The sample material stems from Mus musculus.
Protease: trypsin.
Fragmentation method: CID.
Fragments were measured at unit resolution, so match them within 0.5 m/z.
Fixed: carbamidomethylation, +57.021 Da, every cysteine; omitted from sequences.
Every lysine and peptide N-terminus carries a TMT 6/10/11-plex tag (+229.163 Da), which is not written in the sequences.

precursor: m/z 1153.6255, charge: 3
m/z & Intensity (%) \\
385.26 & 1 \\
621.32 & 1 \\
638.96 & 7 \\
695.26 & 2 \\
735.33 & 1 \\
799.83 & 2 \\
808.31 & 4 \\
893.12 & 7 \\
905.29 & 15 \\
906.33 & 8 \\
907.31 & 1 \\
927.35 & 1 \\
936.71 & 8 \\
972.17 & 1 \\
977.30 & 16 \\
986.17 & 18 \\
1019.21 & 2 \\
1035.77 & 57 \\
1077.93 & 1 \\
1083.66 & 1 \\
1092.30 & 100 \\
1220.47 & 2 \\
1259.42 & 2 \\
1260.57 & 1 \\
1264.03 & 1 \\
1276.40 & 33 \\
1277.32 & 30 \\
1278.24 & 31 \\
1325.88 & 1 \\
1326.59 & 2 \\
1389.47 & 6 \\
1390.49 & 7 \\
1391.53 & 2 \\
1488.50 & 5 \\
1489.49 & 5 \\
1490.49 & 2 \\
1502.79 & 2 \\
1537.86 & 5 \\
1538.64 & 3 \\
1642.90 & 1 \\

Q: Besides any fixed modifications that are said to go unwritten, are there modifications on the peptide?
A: No modification to report.

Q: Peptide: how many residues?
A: Number of residues: 28.

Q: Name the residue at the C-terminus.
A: Arginine [R].

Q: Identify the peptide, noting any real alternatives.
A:
1. ETVKPVEVEEGESVVLPCNPPPSAAPLR (99%)

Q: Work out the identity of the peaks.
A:
mz,ion
808.31,y8
905.29,y9 +P
1019.21,y10 +N
1276.40,y12 +PC
638.96,y12++
1389.47,y13 +L
695.26,y13++
1488.50,y14 +V
936.71,b13++
1035.77,b15++ +VV
1092.30,b16++ +L
1326.59,b20++
1537.86,b25++
977.30,b14-NH3++ or b14-H2O++
986.17,b14++ or y19-H2O++
906.33,y9 M+1
1277.32,y12 M+1
1489.49,y14 M+1

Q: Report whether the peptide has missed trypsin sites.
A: None present.